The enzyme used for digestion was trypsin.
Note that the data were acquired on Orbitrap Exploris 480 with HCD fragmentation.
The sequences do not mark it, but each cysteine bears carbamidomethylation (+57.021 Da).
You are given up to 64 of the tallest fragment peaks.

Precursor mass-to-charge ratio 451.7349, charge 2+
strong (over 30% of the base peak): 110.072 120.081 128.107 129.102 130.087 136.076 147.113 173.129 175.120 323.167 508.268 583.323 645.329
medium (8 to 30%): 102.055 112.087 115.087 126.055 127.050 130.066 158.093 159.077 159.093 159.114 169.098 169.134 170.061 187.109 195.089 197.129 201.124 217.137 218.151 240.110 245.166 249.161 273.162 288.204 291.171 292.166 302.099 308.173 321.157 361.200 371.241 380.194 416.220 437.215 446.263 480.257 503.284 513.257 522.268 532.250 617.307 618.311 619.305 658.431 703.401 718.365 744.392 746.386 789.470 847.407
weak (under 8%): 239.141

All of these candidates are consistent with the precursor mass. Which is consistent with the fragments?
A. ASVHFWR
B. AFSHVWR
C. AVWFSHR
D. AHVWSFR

Candidate A.

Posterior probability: 0.99
What each peak is:
175.120,y1
361.200,y2
508.268,y3
645.329,y4
323.167,y4^2+
744.392,y5
416.220,y6^2+
159.077,b2
158.093,y1-NH3
110.072,H immonium
112.087,R-NH3 immonium
120.081,F immonium
159.093,W immonium